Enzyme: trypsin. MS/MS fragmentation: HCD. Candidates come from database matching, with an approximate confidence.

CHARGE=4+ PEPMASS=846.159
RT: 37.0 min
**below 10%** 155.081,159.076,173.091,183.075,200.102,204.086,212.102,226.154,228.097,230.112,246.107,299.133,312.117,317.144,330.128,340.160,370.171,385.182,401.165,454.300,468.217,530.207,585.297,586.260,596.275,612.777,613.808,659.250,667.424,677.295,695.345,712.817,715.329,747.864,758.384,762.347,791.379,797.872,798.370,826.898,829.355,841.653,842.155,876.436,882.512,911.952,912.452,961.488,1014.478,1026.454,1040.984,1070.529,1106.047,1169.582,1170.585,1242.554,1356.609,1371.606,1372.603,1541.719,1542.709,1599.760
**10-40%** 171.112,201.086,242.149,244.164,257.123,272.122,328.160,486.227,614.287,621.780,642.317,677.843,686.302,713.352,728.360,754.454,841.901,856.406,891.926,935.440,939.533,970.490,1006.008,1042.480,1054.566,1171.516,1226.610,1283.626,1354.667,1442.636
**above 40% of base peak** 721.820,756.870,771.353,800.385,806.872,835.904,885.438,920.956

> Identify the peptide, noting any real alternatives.
GAQAGTQVEEAEAEAVAVASGTAGGDDGGASGRPLPK, probability 0.99

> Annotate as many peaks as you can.
* 756.870 = y17^2+
* 800.385 = y18^2+
* 835.904 = y19^2+
* 885.438 = y20^2+
* 920.956 = y21^2+
* 642.317 = y14^2+
* 201.086 = internal EA
* 939.533 = y10
* 970.490 = y22^2+
* 244.164 = y2
* 728.360 = y16^2+
* 257.123 = b3
* 1283.626 = y14
* 171.112 = internal AV
* 328.160 = b4
* 1006.008 = y23^2+
* 841.901 = prec-NH3^4+
* 1171.516 = b12
* 1354.667 = y15
* 272.122 = internal AEA
* 1054.566 = y11
* 1042.480 = b11
* 614.287 = b7
* 1442.636 = b15
* 242.149 = internal AVA
* 713.352 = b8
* 754.454 = y7
* 486.227 = b6
* 1226.610 = y13
* 842.155 = prec-NH3^4+ isotope
* 613.808 = y13^2+
* 1070.529 = y24^2+
* 826.898 = y19-H2O^2+
* 791.379 = y18-H2O^2+
* 1242.554 = b13
* 454.300 = y4
* 747.864 = y17-H2O^2+
* 385.182 = b5
* 173.091 = internal TA
* 1170.585 = y12 isotope
* 312.117 = internal EEA-H2O
* 596.275 = b7-H2O
* 228.097 = internal SGT-H2O
* 882.512 = y9
* 695.345 = b8-H2O
* 200.102 = internal AQ
* 330.128 = internal EEA
* 159.076 = internal GT
* 912.452 = y21-NH3^2+
* 183.075 = internal EA-H2O
* 876.436 = y20-H2O^2+
* 1599.760 = y18
* 841.653 = prec-H2O^4+
* 468.217 = b6-H2O
* 226.154 = y2-H2O
* 230.112 = internal TQ
* 1169.582 = y12
* 667.424 = y6
* 585.297 = y12^2+
* 401.165 = internal EAEA
* 212.102 = internal TQ-H2O
* 246.107 = internal SGT
* 911.952 = y21-H2O^2+
* 1372.603 = b14 isotope
* 155.081 = internal TA-H2O
* 1371.606 = b14
* 961.488 = y22-H2O^2+
* 1014.478 = a11
* 1106.047 = y25^2+
* 317.144 = internal ASGT

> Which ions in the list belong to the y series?
y2, y4, y6, y7, y9, y10, y11, y12, y13, y14, y15, y16, y17, y18, y19, y20, y21, y22, y23, y24 and y25.

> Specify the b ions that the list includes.
b3, b4, b5, b6, b7, b8, b11, b12, b13, b14 and b15.